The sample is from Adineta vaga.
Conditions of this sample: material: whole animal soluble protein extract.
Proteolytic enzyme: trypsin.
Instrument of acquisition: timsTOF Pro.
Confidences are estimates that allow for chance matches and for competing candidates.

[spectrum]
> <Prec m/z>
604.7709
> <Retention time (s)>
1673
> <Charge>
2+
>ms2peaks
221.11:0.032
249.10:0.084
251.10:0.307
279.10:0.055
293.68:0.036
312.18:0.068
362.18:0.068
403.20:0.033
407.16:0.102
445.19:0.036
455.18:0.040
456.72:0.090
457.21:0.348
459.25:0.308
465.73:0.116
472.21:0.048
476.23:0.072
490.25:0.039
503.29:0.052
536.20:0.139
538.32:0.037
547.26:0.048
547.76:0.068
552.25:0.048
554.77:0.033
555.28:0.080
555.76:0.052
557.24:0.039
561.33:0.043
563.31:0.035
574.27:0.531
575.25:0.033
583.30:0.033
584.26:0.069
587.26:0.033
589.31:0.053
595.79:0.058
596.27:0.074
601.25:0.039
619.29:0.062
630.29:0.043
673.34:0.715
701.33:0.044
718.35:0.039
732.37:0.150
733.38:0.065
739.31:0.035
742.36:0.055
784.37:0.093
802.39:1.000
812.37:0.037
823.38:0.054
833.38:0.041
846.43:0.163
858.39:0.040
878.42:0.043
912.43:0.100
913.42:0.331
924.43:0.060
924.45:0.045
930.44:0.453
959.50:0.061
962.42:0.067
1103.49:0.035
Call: DYQEVDFHR
Posterior probability: 0.99
Mods: none | Formula: C53H73N15O18 | Precursor error: +1.2 ppm | Share of listed intensity explained: 67% | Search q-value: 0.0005 | Residues whose order the peaks leave open: H8-R9
Ion assignments: 251.10 is a2, 279.10 is b2, 312.18 is y2, 407.16 is b3, 456.72 is y7-18^2, 457.21 is y7-17^2, 459.25 is y3, 465.73 is y7^2, 472.21 is int QEVD, 536.20 is b4, 547.26 is y8^2, 557.24 is y4-17, 574.27 is y4, 673.34 is y5, 784.37 is y6-18, 802.39 is y6, 912.43 is y7-18, 913.42 is y7-17, 930.44 is y7